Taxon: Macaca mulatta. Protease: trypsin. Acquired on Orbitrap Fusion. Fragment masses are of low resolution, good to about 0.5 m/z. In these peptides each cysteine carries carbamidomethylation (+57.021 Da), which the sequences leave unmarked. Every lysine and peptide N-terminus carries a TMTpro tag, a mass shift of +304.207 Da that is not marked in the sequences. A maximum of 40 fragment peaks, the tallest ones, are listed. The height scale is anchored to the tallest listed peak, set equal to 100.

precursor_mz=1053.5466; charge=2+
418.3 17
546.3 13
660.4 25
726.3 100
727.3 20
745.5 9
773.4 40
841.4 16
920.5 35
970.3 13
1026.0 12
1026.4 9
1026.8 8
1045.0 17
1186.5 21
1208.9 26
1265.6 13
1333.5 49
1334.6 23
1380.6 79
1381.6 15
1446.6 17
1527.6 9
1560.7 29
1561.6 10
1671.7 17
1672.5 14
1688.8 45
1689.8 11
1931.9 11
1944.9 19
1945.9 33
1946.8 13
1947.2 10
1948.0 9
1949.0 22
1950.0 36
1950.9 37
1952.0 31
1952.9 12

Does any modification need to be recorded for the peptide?
No reportable modification.

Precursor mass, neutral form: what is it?
From (m/z − 1.00728) × 2 we get 2105.079 Da.

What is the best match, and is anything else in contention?
1. IQNIFSEEDFQLYR (prob. 0.99)

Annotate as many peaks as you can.
418.3 [b1], 546.3 [b2], 660.4 [b3], 726.3 [y5], 727.3 [y5 iso1], 745.5 [a4], 773.4 [b4], 841.4 [y6], 920.5 [b5], 970.3 [y7], 1186.5 [y9], 1265.6 [b8], 1333.5 [y10], 1334.6 [y10 iso1], 1380.6 [b9], 1381.6 [b9 iso1], 1446.6 [y11], 1527.6 [b10], 1560.7 [y12], 1561.6 [y12 iso1], 1671.7 [y13-NH3], 1672.5 [y13-NH3 iso1], 1688.8 [y13], 1689.8 [y13 iso1], 1931.9 [b13]

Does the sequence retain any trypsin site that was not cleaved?
It has none.

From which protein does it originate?
Fe2OG dioxygenase domain-containing protein (EGK_09130, G7NHI1), residues 163 to 176 (not unique: other genes encoding it, 1).

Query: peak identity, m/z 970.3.
The peak at m/z 970.3 is assigned to y7, which represents the last 7 residues (EDFQLYR), charge 1+.

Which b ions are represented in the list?
b1, b2, b3, b4, b5, b8, b9, b10 and b13.